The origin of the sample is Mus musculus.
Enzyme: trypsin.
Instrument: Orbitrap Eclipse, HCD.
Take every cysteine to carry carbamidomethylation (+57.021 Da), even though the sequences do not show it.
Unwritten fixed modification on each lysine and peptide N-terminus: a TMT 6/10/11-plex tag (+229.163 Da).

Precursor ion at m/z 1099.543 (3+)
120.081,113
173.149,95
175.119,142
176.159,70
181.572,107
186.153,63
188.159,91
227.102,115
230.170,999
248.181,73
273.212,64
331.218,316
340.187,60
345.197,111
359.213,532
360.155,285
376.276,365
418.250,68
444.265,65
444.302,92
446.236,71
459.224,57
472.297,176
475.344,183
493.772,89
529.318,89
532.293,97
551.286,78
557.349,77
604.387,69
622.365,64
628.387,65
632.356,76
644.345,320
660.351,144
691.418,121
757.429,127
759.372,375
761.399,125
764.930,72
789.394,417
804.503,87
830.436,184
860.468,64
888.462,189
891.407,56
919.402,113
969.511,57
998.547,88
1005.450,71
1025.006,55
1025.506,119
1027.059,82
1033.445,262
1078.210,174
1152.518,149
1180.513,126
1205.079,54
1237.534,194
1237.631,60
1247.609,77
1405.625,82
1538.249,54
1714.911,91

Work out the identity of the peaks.
y1 at 376.276 | y2 at 475.344 | y3 at 604.387 | y4 at 691.418 | y5 at 804.503 | b1 at 359.213 | b2 at 472.297 | b3 at 529.318 | b4 at 644.345 | b5 at 759.372 | b6 at 919.402 | b7 at 1033.445 | b8 at 1180.513 | b9 at 1237.534 | b11 at 1405.625 | y14-64 at 1714.911 | a1 at 331.218 | a2 at 444.302 | a6 at 891.407 | a7 at 1005.450 | a8 at 1152.518 | parent-64^3 at 1078.210 | immonium F at 120.081 | cleaved tag at 230.170

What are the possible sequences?
ELGDDCNFGPALGEVGEAM(ox)RELSEVK
Certainty: near certain